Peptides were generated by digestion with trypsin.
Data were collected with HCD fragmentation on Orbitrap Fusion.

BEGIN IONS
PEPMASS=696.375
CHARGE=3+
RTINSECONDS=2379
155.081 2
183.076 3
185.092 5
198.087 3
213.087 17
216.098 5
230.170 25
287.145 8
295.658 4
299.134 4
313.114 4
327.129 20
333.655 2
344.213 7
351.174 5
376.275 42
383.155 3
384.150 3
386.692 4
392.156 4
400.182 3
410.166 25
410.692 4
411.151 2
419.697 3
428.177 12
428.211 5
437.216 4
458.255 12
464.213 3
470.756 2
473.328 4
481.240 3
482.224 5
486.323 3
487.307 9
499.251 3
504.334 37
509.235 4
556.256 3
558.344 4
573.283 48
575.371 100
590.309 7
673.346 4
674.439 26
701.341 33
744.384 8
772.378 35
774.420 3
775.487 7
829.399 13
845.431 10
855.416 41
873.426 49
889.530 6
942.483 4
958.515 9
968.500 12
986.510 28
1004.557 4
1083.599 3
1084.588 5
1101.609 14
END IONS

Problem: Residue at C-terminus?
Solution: That is lysine (K).

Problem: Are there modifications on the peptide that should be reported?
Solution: Yes. Modification list: a TMT 6/10/11-plex tag on the N-terminus and a TMT 6/10/11-plex tag on K15.

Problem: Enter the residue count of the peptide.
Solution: 15 residues in total.

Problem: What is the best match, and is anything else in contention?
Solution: (+229.16)-NNDQATLPDNTVAQK(+229.16) (99%)

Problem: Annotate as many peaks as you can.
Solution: {"376.275": "y1", "504.334": "y2", "575.371": "y3", "674.439": "y4", "775.487": "y5", "889.530": "y6", "1004.557": "y7", "1101.609": "y8", "344.213": "b1", "458.255": "b2", "573.283": "b3", "701.341": "b4", "772.378": "b5", "873.426": "b6", "986.510": "b7", "486.323": "y2-18", "487.307": "y2-17", "558.344": "y3-17", "1083.599": "y8-18", "1084.588": "y8-17", "556.256": "b3-17", "855.416": "b6-18", "968.500": "b7-18", "673.346": "a4", "744.384": "a5", "845.431": "a6", "958.515": "a7", "185.092": "internal-PD-28", "198.087": "internal-NT-18", "213.087": "internal-PD", "216.098": "internal-NT", "327.129": "internal-PDN", "428.177": "internal-PDNT", "230.170": "tag ion"}